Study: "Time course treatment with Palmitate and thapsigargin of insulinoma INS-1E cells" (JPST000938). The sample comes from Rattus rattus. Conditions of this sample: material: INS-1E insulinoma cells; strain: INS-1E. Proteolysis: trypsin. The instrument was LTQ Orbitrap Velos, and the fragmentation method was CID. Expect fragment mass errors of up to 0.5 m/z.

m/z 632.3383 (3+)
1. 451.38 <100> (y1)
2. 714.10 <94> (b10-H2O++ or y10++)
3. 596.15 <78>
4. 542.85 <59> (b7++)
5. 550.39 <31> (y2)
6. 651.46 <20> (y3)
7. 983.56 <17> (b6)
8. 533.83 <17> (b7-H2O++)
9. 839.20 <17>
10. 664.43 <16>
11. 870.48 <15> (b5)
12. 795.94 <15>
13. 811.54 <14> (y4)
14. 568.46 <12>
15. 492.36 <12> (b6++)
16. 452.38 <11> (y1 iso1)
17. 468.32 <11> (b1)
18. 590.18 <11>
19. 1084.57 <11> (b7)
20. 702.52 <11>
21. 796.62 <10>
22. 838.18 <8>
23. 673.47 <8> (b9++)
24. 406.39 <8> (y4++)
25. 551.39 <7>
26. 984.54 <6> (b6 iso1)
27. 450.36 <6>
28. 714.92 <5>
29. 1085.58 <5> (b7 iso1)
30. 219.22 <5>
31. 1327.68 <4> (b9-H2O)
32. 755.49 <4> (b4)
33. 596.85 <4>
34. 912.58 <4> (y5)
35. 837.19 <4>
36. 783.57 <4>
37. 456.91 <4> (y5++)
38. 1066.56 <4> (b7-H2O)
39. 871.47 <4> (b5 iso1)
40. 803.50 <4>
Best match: (itraq8)-YTGEDLTC(cam)TVK(itraq8)
Probability correct: 0.99
Modifications: an iTRAQ 8-plex tag on the N-terminus, carbamidomethylation on C8 and an iTRAQ 8-plex tag on K11
Theoretical neutral mass: 1893.9967 Da
Precursor mass error: -1.9 ppm
Intensity explained: 68%